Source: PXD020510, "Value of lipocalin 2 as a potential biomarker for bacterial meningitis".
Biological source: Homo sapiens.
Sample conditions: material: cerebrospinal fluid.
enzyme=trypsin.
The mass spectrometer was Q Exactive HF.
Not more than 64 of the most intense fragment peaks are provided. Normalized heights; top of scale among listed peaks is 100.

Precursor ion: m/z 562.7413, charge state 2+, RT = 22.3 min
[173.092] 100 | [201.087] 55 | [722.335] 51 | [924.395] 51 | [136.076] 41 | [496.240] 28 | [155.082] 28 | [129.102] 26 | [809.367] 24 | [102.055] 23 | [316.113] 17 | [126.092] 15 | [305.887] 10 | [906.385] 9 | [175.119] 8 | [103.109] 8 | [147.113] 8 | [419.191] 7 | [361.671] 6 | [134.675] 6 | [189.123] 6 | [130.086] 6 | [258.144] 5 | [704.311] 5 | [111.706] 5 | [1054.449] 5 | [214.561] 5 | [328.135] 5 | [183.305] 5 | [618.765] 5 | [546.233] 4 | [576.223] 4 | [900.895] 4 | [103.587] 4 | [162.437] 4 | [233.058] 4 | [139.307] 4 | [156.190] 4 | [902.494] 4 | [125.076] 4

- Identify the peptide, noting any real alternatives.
  AEDSPEGYEK (99%)

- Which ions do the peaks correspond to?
  immonium E 102.055, y1-18 129.102, y1-17 130.086, immonium Y 136.076, y1 147.113, a2 173.092, b2 201.087, y2-18 258.144, b3 316.113, y6^2 361.671, y4 496.240, y6 722.335, y7 809.367, y8-18 906.385, y8 924.395

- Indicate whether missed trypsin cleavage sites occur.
  There are none.

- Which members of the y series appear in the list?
  y1, y4, y6, y7 and y8.

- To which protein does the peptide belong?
  Receptor-type tyrosine-protein phosphatase-like N (PTPRN, Q16849), residues 305 to 314.

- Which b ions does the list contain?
  b2 and b3.